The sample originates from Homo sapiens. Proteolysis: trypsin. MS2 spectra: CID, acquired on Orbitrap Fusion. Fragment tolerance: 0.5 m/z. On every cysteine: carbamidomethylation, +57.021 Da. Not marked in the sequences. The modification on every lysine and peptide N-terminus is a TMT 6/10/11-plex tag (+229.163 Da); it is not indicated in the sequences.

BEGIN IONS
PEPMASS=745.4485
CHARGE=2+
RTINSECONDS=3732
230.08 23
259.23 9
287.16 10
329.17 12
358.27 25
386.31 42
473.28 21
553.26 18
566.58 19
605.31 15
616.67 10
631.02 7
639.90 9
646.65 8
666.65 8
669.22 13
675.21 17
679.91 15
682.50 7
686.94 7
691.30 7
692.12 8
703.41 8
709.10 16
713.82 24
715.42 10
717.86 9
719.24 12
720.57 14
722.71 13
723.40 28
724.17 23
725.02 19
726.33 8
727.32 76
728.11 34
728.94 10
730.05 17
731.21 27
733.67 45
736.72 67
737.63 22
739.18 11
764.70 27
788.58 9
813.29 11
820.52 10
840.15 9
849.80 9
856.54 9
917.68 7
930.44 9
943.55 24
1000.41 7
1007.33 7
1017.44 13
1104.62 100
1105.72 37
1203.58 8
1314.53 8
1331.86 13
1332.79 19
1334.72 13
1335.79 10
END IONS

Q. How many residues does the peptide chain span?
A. 9 residues long.

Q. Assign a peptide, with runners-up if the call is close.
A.
* GVPYSQRPK, high

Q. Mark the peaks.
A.
1104.62	y7
736.72	prec-H2O++
733.67	b5
386.31	b2
1105.72	y7 M+1
358.27	a2 or y1-H2O
473.28	y2
1017.44	b7
715.42	b5-H2O
287.16	b1
259.23	a1
1203.58	y8
646.65	b4
1000.41	b7-NH3

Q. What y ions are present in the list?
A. y2, y7 and y8.

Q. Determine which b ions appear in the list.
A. b1, b2, b4, b5 and b7.

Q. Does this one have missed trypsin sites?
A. No, none.